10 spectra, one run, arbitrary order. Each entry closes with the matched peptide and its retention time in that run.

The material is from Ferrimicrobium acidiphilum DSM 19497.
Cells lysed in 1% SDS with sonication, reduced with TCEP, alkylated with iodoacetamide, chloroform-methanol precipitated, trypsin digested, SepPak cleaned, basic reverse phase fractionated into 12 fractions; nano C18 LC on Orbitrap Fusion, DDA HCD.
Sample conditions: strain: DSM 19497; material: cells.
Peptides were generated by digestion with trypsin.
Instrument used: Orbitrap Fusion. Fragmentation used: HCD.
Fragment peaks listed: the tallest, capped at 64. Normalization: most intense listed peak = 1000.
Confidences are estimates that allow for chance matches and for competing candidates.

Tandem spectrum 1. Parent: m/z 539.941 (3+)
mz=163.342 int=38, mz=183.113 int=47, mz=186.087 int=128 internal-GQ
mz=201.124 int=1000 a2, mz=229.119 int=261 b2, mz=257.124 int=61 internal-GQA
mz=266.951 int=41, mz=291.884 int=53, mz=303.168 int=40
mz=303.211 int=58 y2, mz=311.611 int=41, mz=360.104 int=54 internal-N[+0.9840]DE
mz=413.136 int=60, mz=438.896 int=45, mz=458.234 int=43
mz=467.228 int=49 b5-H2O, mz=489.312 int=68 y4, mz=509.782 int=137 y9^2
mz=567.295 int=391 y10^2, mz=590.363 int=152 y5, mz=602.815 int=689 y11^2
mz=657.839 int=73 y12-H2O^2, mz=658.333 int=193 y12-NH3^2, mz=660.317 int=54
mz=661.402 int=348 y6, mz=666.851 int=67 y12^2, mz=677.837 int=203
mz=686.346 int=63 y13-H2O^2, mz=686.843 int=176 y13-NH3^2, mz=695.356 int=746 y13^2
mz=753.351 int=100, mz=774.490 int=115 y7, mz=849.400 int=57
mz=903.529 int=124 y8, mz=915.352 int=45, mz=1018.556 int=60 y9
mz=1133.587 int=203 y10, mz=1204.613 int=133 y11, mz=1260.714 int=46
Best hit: DLGQAN[+0.9840]DEIATSVKR (high)
RT: 25.8 min

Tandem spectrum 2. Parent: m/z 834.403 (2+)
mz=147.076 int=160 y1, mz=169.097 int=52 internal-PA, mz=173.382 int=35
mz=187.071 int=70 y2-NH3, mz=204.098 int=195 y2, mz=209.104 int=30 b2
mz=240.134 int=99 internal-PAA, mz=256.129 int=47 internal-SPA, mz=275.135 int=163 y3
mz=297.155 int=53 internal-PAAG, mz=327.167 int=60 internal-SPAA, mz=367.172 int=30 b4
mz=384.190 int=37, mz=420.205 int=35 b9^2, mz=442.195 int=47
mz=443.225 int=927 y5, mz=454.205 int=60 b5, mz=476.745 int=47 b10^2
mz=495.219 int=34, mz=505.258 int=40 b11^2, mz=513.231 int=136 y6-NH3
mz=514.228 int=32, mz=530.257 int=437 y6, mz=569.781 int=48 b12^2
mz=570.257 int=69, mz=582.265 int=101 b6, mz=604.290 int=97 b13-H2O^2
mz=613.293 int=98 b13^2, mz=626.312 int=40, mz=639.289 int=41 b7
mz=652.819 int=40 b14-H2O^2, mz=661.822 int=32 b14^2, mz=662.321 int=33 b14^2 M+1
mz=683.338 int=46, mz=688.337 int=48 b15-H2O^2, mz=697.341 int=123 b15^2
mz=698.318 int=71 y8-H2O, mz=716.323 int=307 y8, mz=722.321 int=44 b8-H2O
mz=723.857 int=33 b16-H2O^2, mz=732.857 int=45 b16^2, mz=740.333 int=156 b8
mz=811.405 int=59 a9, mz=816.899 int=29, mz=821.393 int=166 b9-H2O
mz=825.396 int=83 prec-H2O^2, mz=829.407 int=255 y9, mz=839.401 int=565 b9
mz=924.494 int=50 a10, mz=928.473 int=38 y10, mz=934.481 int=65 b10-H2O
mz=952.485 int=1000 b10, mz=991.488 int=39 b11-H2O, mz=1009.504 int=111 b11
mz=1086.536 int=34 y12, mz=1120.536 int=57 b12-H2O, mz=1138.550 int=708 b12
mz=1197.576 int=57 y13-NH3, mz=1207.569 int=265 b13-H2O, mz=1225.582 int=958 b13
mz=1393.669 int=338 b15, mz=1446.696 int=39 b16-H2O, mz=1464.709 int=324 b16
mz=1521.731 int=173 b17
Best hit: HASASQGTVIGESPAAGQ (high)
RT: 22.8 min

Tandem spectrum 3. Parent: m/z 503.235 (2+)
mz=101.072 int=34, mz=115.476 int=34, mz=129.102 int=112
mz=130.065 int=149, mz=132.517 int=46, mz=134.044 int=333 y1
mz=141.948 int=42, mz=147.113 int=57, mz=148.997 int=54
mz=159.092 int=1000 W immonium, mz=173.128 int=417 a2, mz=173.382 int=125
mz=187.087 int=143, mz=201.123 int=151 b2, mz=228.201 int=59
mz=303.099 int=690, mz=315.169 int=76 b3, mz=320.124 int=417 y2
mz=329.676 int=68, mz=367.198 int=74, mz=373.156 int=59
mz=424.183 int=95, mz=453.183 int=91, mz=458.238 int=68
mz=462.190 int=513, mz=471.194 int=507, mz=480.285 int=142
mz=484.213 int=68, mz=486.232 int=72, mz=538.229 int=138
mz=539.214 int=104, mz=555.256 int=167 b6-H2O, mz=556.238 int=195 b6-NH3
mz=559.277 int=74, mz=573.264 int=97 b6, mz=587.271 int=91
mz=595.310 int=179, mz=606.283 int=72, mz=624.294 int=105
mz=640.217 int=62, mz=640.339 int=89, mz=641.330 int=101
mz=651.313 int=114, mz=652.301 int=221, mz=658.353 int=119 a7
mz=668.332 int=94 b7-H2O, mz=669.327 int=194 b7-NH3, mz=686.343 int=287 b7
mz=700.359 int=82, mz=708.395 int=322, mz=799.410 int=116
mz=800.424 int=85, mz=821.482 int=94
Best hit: SLNSNGLWD (high)
RT: 34.8 min

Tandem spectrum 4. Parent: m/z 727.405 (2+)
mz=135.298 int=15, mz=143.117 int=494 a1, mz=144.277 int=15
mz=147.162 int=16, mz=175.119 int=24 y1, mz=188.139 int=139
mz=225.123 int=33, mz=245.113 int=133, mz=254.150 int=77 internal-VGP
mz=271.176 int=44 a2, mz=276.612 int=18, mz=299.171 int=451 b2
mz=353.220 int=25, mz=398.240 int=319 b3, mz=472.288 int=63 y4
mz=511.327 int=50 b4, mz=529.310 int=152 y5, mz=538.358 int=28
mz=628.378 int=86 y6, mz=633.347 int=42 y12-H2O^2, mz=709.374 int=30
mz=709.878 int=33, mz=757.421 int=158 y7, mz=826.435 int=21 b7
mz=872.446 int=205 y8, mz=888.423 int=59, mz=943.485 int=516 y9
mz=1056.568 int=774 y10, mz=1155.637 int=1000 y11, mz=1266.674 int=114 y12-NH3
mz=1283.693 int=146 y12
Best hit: [+57.0215]-IQVIADEVGPSLR (fairly high)
RT: 32.2 min

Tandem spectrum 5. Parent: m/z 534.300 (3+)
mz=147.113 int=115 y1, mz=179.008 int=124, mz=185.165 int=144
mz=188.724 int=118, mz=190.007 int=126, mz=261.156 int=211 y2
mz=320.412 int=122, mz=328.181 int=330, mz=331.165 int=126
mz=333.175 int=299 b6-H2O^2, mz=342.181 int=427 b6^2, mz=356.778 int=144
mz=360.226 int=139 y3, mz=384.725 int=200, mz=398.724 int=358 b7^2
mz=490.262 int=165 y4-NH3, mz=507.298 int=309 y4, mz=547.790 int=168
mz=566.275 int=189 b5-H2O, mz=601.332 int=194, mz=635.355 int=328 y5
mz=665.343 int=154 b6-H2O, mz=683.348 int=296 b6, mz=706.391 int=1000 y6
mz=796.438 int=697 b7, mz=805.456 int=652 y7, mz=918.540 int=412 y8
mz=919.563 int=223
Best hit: PVYHSVLVAQFVNK (high)
RT: 32.3 min

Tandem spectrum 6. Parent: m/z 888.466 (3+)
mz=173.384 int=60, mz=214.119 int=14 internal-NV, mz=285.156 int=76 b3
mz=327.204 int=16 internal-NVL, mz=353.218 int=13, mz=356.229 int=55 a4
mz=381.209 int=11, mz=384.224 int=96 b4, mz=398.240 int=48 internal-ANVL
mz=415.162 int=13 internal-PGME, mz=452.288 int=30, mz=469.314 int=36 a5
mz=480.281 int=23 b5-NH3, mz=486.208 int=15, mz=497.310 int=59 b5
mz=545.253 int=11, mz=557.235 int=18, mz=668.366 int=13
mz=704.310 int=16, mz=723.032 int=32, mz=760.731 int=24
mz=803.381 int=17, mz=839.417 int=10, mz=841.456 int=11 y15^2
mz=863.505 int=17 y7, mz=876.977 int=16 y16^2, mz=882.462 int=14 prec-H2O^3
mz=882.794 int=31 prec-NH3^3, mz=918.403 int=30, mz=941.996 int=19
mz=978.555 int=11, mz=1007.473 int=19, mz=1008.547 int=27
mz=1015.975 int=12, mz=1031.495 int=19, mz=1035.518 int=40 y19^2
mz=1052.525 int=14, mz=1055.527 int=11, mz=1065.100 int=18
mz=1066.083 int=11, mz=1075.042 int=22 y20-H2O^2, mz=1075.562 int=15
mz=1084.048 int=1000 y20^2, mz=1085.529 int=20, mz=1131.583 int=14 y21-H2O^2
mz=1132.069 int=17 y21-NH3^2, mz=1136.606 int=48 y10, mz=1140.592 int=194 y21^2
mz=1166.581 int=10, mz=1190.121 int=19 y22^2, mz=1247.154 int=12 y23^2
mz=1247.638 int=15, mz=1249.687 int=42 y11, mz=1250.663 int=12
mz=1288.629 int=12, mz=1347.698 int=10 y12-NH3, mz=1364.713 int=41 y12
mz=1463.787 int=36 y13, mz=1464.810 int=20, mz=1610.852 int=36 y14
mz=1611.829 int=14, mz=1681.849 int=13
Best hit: VANVLPGMEAAFVDIGTN[+0.9840]KNAVLYR (fairly high) or VANVLPGMEAAFVDIGTNKN[+0.9840]AVLYR (very low)
RT: 46.8 min

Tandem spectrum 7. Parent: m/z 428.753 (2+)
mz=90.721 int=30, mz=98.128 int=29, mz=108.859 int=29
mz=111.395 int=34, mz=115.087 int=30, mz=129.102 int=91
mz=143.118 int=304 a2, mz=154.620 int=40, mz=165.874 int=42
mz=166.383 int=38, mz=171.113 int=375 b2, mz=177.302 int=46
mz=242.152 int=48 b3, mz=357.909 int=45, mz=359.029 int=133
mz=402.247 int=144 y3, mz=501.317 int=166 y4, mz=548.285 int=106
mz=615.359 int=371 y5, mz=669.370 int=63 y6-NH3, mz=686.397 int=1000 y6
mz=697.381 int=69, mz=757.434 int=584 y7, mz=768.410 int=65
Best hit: VAANVNLR (high)
RT: 21.8 min

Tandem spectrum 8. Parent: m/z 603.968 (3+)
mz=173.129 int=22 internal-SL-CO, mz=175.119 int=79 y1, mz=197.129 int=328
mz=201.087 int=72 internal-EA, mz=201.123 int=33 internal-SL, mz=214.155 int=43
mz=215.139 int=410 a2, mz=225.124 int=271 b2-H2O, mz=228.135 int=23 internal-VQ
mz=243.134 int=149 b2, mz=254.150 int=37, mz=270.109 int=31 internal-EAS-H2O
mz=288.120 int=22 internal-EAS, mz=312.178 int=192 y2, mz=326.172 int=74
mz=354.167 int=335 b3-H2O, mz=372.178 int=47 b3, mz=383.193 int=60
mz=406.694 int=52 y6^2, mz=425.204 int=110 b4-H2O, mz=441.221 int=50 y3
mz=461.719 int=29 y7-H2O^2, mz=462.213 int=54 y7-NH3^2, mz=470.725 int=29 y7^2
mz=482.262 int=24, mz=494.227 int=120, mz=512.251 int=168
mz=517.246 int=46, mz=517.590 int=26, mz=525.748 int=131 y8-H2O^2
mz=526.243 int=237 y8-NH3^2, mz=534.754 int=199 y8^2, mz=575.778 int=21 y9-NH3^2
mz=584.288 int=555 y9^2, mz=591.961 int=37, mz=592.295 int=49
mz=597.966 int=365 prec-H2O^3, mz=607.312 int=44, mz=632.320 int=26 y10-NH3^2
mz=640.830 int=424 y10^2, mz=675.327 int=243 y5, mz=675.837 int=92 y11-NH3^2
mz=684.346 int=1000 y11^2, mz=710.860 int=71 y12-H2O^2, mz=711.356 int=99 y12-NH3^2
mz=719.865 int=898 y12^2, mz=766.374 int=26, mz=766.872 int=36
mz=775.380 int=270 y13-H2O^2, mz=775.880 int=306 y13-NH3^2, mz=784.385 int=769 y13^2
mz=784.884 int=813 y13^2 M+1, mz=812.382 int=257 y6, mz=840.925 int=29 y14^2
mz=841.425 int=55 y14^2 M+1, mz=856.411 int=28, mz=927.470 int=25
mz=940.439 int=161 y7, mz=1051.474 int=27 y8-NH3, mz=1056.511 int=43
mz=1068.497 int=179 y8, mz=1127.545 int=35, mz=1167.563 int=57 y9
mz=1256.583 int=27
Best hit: Q[+0.9840]LEASLVQQHYAEHR (high)
RT: 24.0 min

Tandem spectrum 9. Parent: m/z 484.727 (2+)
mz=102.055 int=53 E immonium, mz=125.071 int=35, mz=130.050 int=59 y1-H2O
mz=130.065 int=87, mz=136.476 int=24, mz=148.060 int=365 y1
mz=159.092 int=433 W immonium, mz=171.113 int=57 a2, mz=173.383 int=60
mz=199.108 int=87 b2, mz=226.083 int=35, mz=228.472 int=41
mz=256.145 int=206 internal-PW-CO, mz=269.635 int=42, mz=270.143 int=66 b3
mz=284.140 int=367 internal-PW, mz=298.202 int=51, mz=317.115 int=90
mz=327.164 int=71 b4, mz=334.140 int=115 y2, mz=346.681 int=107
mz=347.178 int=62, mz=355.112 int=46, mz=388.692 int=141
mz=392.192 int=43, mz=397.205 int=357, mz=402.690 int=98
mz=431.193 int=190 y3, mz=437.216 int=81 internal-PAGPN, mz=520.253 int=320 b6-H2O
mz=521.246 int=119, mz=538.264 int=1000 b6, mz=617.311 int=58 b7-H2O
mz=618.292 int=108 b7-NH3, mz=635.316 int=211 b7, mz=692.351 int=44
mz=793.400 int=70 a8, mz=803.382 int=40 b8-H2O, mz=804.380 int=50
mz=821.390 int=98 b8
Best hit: TPAGPNPWE (high)
RT: 31.5 min

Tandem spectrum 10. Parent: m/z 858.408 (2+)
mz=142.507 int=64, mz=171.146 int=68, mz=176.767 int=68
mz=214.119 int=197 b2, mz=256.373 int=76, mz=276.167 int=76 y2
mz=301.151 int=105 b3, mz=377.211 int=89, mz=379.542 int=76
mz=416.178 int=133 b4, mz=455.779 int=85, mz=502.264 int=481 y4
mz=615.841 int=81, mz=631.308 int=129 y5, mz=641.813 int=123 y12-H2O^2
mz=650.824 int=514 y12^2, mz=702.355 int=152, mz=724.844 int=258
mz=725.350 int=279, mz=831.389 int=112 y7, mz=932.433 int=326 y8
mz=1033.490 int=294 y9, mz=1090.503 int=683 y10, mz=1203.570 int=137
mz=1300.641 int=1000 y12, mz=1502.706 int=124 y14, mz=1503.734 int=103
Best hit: VNSDPLGTTEAEPETR (high)
RT: 27.5 min